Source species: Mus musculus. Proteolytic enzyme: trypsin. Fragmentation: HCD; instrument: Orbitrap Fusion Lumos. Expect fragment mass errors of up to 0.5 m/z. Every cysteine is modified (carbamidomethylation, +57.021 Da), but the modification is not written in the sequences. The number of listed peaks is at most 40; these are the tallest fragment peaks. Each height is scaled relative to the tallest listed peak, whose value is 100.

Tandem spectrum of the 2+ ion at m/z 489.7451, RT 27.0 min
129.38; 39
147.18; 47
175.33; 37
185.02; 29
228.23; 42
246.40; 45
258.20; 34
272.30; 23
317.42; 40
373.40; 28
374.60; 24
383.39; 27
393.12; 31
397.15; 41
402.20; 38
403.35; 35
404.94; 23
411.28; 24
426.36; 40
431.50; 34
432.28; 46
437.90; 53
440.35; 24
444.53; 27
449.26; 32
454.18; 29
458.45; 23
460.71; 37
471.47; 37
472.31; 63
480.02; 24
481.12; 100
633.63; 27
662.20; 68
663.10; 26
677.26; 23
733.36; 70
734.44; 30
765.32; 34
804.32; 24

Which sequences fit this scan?
SSAAGSSNAVK - very strong, 99%

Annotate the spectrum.
147.18 (y1 or a2); 175.33 (b2); 228.23 (b3-H2O or y2-H2O); 246.40 (y2); 317.42 (y3 or b4); 431.50 (y4); 481.12 (precursor-H2O²⁺); 662.20 (b8 or y7); 733.36 (y8 or b9); 804.32 (y9)

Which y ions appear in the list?
y2, y4 and y9.